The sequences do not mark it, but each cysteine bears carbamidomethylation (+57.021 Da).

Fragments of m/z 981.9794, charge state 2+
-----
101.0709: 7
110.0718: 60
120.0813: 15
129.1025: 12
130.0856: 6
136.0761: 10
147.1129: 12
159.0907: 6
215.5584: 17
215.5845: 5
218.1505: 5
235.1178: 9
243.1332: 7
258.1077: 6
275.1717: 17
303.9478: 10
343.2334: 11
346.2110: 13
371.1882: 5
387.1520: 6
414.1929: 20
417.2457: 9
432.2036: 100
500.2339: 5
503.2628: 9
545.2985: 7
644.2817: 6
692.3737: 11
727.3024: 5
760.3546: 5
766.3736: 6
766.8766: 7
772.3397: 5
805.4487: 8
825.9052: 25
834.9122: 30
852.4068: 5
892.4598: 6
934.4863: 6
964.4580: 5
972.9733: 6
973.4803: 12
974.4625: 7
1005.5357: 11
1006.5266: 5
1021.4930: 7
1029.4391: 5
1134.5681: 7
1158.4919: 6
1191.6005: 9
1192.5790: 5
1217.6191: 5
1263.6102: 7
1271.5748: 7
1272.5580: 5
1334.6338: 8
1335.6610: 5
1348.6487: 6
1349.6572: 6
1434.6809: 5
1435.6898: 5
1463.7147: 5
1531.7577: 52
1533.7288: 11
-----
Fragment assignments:
* 147.1129 = y1+
* 218.1505 = y2+
* 275.1717 = y3+
* 346.2110 = y4+
* 417.2457 = y5+
* 545.2985 = y6+
* 692.3737 = y7+
* 805.4487 = y8+
* 934.4863 = y9+
* 1005.5357 = y10+
* 503.2628 = y10++
* 1191.6005 = y11+
* 1434.6809 = y13+
* 1531.7577 = y14+
* 766.3736 = y14++
* 834.9122 = y15++
* 432.2036 = b3+
* 644.2817 = b5+
* 772.3397 = b6+
* 1029.4391 = b8+
* 1158.4919 = b9+
* 1271.5748 = b10+
* 129.1025 = y1-H2O+
* 130.0856 = y1-NH3+
* 825.9052 = y15-H2O++
* 414.1929 = b3-H2O+
* 972.9733 = precursor-H2O++
* 973.4803 = precursor-NH3++
* 235.1178 = HP internal
* 243.1332 = EL internal
* 727.3024 = PDQWAE internal
* 101.0709 = imm. Q
* 110.0718 = imm. H
* 120.0813 = imm. F
* 159.0907 = imm. W
* 766.8766 = y14++ 13C
* 1435.6898 = y13+ 13C
First choice: FFHPDQWAELFQAAGAK, near certain, 99%
Calculated monoisotopic mass: 1961.9424 Da
Backbone bonds with an ion: 15 of 16
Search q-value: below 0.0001
Protein: Tissue alpha-L-fucosidase (Fuca1, Q99LJ1)
Species: Mus musculus
Neutral mass: 1961.944 Da

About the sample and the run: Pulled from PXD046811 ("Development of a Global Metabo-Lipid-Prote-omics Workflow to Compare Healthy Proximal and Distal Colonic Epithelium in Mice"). Sampled organism(s): Mus musculus. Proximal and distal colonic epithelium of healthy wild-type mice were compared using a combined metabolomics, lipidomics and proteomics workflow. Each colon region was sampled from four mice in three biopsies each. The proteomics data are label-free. Conditions of this sample: genotype: wild type; health: healthy. Proteins were cut into peptides with trypsin. Acquisition: HCD on Q Exactive HF-X.